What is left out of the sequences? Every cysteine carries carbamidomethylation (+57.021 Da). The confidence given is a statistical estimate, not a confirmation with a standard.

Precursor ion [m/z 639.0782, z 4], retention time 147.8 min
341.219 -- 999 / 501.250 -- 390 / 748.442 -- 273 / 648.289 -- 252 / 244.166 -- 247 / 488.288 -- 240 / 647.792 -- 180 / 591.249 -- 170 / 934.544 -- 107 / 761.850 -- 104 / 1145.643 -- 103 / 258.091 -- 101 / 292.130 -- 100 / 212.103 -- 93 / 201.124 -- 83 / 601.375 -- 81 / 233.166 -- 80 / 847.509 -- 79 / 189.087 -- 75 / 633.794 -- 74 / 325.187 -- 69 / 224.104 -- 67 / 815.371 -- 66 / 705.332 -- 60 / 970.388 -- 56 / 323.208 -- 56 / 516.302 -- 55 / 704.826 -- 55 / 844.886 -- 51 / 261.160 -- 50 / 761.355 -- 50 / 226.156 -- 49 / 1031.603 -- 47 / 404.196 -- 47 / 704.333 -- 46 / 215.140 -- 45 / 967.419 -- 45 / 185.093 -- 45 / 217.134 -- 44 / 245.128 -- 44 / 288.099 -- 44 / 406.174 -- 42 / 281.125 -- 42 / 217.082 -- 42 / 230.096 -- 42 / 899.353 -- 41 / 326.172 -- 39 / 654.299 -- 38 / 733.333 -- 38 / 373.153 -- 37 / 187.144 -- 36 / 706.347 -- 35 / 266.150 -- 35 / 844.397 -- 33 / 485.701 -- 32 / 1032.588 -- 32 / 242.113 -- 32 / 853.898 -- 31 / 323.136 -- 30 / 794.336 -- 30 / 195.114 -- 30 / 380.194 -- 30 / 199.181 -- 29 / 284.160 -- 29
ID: CPPCKCPAPNLLGGPSVFIFPPK, firm, 99%
Theoretical neutral mass: 2552.2742 Da; Error: +3.7 ppm; Order taken from the database: C1-P2, P3-L11, P22-K23
Fragment ions: 185.093 = internal PS, 195.114 = internal PP, 212.103 = internal PN, 217.134 = internal FP-CO, 224.104 = internal GPS-H2O, 226.156 = y2-H2O, 230.096 = a2, 233.166 = internal FI-CO, 242.113 = internal GPS, 244.166 = y2, 245.128 = internal FP, 258.091 = b2, 261.160 = internal FI, 266.150 = internal PAP, 284.160 = internal PSV, 323.208 = y3-H2O, 325.187 = internal PNL, 341.219 = y3, 380.194 = internal PAPN, 488.288 = y4, 516.302 = y9++, 601.375 = y5, 648.289 = b11++, 704.826 = b12++, 705.332 = b12++ M+1, 748.442 = y6, 761.850 = b14++, 844.886 = b16-H2O++, 847.509 = y7, 853.898 = b16++, 934.544 = y8, 1031.603 = y9, 1145.643 = y11

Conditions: Digestion protease: trypsin. The fragmentation method was HCD, and the measurements were made on Q Exactive HF.